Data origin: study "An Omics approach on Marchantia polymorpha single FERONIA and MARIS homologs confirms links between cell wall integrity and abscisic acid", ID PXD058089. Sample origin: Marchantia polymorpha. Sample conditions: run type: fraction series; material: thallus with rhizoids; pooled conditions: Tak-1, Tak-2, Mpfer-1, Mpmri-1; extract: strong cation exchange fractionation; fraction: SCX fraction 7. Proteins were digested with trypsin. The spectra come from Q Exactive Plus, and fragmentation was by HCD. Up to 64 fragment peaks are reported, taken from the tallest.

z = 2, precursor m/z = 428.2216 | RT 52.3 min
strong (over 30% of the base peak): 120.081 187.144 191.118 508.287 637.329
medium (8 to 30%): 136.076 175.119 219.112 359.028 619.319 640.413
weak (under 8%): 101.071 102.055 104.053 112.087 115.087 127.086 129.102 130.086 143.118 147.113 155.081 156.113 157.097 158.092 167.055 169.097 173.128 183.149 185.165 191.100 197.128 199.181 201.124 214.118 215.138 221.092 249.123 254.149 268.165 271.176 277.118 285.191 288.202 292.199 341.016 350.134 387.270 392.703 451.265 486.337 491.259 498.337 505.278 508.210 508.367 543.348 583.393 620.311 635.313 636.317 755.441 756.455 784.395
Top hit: AFEGYLR, probability 99%
Elemental formula: C40H58N10O11
Calculated monoisotopic mass: 854.4287 Da
Error: -0.0 ppm
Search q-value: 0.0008
Source protein: Bet v I/Major latex protein domain-containing protein (AXG93_815s1110, A0A176W055)
Position in protein: 140-146
Measured neutral mass: 854.429 Da
Stretches of unproven order: none
Ions assigned:
y1 175.119
y2 288.202
y3 451.265
y4 508.287
y5 637.329
y6 784.395
y6 2+ 392.703
b2 219.112
y1-NH3 158.092
y2-NH3 271.176
y4-NH3 491.259
y5-H2O 619.319
a2 191.118
internal-GY 221.092
internal-FE-CO 249.123
internal-FE 277.118
internal-EGY 350.134
imm E 102.055
imm R-NH3 112.087
imm F 120.081
imm Y 136.076